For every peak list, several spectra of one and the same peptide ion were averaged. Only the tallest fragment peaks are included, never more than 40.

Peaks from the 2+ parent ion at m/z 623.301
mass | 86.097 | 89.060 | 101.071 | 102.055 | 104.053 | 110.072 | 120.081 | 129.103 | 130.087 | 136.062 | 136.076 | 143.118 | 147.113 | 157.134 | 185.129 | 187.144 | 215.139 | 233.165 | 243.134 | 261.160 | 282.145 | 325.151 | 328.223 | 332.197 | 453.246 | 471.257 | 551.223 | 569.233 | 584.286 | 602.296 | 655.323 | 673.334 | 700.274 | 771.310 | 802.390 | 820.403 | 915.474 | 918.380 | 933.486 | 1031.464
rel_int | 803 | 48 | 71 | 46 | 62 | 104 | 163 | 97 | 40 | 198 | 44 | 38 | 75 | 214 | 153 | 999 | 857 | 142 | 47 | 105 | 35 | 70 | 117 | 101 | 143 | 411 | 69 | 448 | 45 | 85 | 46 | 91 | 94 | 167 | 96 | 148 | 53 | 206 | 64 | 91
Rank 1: TLIFAMPGS[Phospho]TK 0.60; else TLIFAMPGST[Phospho]K 0.40
The fragments leave the site open.
Protein match: Molybdenum cofactor biosynthesis protein B (moaB, P0AEZ9)
Position in protein: 131-141
Annotated peaks under the best match: {"a2": 187.144, "b2": 215.139, "immonium L/I": 86.097, "y5": 569.233, "y5-H3PO4": 471.257, "y8": 918.380, "y7": 771.310, "immonium F": 120.081, "y8-H3PO4": 820.403, "int. IF-CO": 233.165, "b3": 328.223, "int. IF": 261.160, "int. IFA": 332.197, "y1-H2O": 129.103, "y6": 700.274, "y7-H3PO4": 673.334, "y9": 1031.464, "y6-H3PO4": 602.296, "y1": 147.113, "y5-H2O": 551.223, "y9-H3PO4": 933.486, "immonium M": 104.053, "y1-NH3": 130.087}

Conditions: Material from Escherichia coli was analysed. Ions fragmented via HCD.